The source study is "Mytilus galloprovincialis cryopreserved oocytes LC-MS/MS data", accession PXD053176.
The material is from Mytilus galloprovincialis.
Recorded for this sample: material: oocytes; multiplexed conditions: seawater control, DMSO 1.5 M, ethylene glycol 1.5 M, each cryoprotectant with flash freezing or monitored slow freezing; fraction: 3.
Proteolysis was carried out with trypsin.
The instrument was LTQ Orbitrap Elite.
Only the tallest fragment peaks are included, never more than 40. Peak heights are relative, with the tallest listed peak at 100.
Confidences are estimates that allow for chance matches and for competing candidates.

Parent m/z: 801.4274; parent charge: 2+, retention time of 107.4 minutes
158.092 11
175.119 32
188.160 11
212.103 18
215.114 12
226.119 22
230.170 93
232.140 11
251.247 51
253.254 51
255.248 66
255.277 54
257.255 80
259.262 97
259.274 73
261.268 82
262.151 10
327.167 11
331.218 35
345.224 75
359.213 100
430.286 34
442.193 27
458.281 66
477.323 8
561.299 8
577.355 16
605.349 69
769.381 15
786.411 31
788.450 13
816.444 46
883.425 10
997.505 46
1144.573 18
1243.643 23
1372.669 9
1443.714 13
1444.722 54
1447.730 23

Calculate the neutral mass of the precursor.
The expression (m/z − 1.00728) × 2 evaluates to 1600.840 Da.

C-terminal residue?
R (arginine).

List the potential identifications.
(+229.16)-EVFPNPQTDIGR
Posterior probability: 99%

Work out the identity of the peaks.
b1 = 359.213; whole tag = 230.170; y3 = 345.224; b3 = 605.349; b2 = 458.281; y9 = 997.505; b5 = 816.444; a1 = 331.218; a2 = 430.286; y1 = 175.119; y7 = 786.411; int. PQTD = 442.193; y11 = 1243.643; int. PQ = 226.119; int. PN = 212.103; y10 = 1144.573; a3 = 577.355; y7-NH3 = 769.381; a5 = 788.450; y2-NH3 = 215.114; y2 = 232.140; int. PQT = 327.167; y1-NH3 = 158.092; y8-NH3 = 883.425; y5 = 561.299

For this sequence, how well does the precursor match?
Compared with the calculated m/z (801.4279), the error amounts to -0.6 ppm.